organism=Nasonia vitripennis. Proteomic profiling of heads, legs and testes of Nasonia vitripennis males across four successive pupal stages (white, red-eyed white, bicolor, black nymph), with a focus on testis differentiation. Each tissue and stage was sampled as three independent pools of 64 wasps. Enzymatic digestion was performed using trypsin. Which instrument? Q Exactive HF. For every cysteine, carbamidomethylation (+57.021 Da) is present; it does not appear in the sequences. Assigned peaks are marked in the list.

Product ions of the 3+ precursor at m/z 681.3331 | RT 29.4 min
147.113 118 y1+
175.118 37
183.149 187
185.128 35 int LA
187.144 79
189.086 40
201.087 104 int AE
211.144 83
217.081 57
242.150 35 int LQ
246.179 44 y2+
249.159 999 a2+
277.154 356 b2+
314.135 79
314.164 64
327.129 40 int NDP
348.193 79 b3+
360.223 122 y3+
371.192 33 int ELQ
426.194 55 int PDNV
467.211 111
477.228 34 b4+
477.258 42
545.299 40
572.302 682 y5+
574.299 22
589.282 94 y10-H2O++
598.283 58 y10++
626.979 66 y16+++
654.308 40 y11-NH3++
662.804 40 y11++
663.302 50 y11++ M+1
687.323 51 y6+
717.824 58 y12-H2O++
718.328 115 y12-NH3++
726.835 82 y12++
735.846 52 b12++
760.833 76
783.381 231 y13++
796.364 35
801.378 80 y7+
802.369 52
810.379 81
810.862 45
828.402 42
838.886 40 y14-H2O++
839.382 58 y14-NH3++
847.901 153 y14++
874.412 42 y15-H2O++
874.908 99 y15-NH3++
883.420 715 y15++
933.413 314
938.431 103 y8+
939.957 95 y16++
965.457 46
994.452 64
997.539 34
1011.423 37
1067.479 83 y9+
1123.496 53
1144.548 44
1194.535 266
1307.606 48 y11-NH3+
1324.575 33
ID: YLAELQEKEHNDPDNVK
Est. probability: 99%
Calculated monoisotopic mass: 2040.9752 Da
Share of listed intensity explained: 72%
Protein's organism: Nasonia vitripennis
Order not fixed by the main ion series: P13-D14